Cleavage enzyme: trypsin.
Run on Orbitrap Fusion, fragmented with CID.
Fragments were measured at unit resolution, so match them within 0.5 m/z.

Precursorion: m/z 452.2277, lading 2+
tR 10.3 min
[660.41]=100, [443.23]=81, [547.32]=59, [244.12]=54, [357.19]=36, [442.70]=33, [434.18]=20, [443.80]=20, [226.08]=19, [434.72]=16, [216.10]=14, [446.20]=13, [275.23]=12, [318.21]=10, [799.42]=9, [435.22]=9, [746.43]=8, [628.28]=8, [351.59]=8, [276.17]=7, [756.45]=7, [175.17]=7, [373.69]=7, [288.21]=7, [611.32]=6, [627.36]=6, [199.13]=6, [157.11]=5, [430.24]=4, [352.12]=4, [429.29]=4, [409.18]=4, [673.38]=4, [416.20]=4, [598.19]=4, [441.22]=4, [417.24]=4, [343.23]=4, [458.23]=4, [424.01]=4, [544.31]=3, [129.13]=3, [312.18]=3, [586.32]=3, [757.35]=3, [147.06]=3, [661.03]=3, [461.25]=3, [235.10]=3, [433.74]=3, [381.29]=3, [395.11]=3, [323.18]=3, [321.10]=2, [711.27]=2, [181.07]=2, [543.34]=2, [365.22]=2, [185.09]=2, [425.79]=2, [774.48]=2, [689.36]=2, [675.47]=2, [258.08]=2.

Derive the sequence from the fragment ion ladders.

The precursor ion at m/z 452.2277 carries charge 2+, so its neutral mass is 902.441 Da.

Starting from water plus a proton (19.018), the y series reads from the C-terminus:
y1 147.06: +128.04 = K/Q
y 318.21: +171.15 = a mass that would fit G + N
y 446.20: +127.99 = K/Q
y 547.32: +101.12 = T
y 660.41: +113.09 = L/I
Subtract the last y ion from the whole peptide (MH+): 243.04 = a mass that would fit D + K/Q, or E + N, or G + W, or R + S

Take a proton (1.007) as the start and read the b series from the N-terminus:
b2 244.12: +243.11 = a mass that would fit D + K/Q, or E + N, or G + W, or R + S
b3 357.19: +113.07 = L/I
b4 458.23: +101.04 = T
b5 586.32: +128.09 = K/Q

What the steps support is [gap 243.11]LT(K/Q)[gap 171.15](K/Q); they leave the rest open. I and L are not distinguished.

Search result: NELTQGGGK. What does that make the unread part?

243.11 Da is NE, whose residues add up to 243.086.
171.15 Da is GGG, whose residues add up to 171.064.
Total: 902.446 Da calculated, 902.441 Da from the precursor.

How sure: 99%
Ion assignments:
y1-H2O	129.13
y1	147.06
a2	216.10
b2-H2O	226.08
b2	244.12
y4	318.21
b3	357.19
y5-NH3	429.29
a4	430.24
b4-NH3	441.22
precursor-H2O(2+)	443.23
y5	446.20
b4	458.23
y6	547.32
b5	586.32
y7	660.41